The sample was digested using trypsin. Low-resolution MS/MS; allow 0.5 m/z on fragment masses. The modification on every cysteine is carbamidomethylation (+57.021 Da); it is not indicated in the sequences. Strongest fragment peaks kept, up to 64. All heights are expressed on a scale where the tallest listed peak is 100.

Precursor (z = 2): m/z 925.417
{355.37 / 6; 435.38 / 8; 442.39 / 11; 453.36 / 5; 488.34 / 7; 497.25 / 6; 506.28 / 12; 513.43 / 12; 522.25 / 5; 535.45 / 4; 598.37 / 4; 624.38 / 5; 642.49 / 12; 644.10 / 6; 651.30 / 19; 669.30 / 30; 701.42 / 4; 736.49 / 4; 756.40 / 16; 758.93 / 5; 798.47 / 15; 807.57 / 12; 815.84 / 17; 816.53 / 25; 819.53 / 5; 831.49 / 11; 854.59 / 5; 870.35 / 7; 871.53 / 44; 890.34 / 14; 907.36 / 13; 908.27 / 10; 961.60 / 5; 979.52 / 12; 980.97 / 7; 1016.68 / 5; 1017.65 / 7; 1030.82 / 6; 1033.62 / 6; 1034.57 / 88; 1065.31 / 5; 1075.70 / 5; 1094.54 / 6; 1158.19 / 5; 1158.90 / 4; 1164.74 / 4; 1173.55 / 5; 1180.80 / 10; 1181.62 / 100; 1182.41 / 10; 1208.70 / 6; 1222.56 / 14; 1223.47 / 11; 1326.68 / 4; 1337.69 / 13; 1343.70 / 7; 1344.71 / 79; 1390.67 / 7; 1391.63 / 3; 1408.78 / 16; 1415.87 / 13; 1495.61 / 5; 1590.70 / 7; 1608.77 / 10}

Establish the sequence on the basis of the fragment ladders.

Precursor m/z 925.417 at 2+ works out to 1848.819 Da neutral mass.

y series, reading in from the C-terminus, initial value water plus a proton (19.018):
y(n) 355.37: +336.35 = a stretch that the mass alone does not identify
y(n) 442.39: +87.02 = S
y(n) 513.43: +71.04 = A
y(n) 642.49: +129.06 = E
y(n) 756.40: +113.91 = N
y(n) 871.53: +115.13 = D
y(n) 1034.57: +163.04 = Y
y(n) 1181.62: +147.05 = F
y(n) 1344.71: +163.09 = Y
y(n) 1415.87: +71.16 = A
Step from the final y ion to the whole peptide (MH+): 433.96 = a stretch that the mass alone does not identify

b series (read from the N-terminus; start 1.007, a proton):
b(n) 435.38: +434.37 = a stretch that the mass alone does not identify
b(n) 506.28: +70.90 = A
b(n) 669.30: +163.02 = Y
b(n) 816.53: +147.23 = F
b(n) 979.52: +162.99 = Y
b(n) 1094.54: +115.02 = D
b(n) 1208.70: +114.16 = N
b(n) 1337.69: +128.99 = E
b(n) 1408.78: +71.09 = A
b(n) 1495.61: +86.83 = S
b(n) 1608.77: +113.16 = L/I
Final b -> MH+ less water: 223.05 = a stretch that the mass alone does not identify

Partial sequence: (434.37 Da)AYFYDNEASL(223.05 Da). Read L as L or I.

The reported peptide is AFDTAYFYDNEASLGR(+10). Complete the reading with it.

AFDT accounts for the 434.37 gap (calc. 434.180).
GR(+10) accounts for the 223.05 gap (calc. 223.131).
Its calculated mass is 1848.819 Da, and the precursor gives 1848.819.

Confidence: 0.99
Labelled peaks: y3 at 355.37 | b4 at 435.38 | y4 at 442.39 | b5-H2O at 488.34 | b5 at 506.28 | y5 at 513.43 | y6-H2O at 624.38 | y6 at 642.49 | b6-H2O at 651.30 | b6 at 669.30 | y7 at 756.40 | y13++ at 758.93 | b7-H2O at 798.47 | y14-H2O++ at 807.57 | b7 at 816.53 | y8 at 871.53 | y15++ at 890.34 | b8-H2O at 961.60 | b8 at 979.52 | y9-H2O at 1016.68 | y9-NH3 at 1017.65 | y9 at 1034.57 | b9 at 1094.54 | y10 at 1181.62 | b10 at 1208.70 | y11-H2O at 1326.68 | b11 at 1337.69 | y11 at 1344.71 | b12-H2O at 1390.67 | b12 at 1408.78 | y12 at 1415.87 | b13 at 1495.61 | b14-H2O at 1590.70 | b14 at 1608.77